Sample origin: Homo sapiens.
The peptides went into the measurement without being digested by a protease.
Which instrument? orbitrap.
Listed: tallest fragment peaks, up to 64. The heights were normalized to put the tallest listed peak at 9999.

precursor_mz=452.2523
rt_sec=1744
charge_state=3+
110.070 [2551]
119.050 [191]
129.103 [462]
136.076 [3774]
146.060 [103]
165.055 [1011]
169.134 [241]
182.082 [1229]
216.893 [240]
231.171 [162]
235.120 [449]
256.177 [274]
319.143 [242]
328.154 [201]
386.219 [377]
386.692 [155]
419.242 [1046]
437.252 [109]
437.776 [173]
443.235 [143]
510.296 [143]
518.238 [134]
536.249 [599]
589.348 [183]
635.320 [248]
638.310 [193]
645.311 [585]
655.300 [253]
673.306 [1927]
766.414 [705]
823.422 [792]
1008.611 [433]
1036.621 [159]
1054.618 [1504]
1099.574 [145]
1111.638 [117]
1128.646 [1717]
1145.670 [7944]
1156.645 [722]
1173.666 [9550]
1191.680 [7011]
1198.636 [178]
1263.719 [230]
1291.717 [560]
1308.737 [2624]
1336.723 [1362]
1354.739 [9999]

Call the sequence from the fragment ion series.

The precursor, m/z 452.2523 with charge state 3+, has neutral mass 1353.735 Da.

Starting from water plus a proton (19.018), the y series reads from the C-terminus:
y1 182.082: +163.064 = Y
y2 319.143: +137.061 = H
y4 638.310: +319.167 = a gap, perhaps R + Y
y5 766.414: +128.104 = K
y6 823.422: +57.008 = G
y8 1099.574: +276.152 = a gap, perhaps L/I + Y
y9 1198.636: +99.062 = V
From the final y ion to the full peptide (MH+): 156.11 = R

We read the b series from the N-terminus, starting from a proton (1.007):
b2 256.177: +255.170 = a gap, perhaps R + V
b3 419.242: +163.065 = Y
b5 589.348: +170.106 = a gap, perhaps A + V, or G + L/I
b? 1036.621: +447.273 = unidentified residues
b? 1173.666: +137.045 = H
The last b ion falls 163.07 short of MH+ minus water, which corresponds to Y

The complement of y 823.422 lies 113.09 from b 419.242: L/I

Putting the steps together: RVYLGK<gap 319.167>HY. This is not a full sequence. Mass does not tell L from I, so L stands for either.

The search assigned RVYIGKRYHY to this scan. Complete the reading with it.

Gap 319.167 -> RY (319.164)
Calculated mass 1353.731 Da; observed 1353.735 Da.

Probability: 99%
Marked peaks:
  110.070 H immonium
  136.076 Y immonium
  182.082 y1
  256.177 b2
  319.143 y2
  419.242 b3
  510.296 b8-17(2+)
  589.348 b5
  638.310 y4
  766.414 y5
  823.422 y6
  1008.611 a8
  1036.621 b8
  1099.574 y8
  1145.670 a9
  1156.645 b9-17
  1173.666 b9
  1198.636 y9
  1354.739 p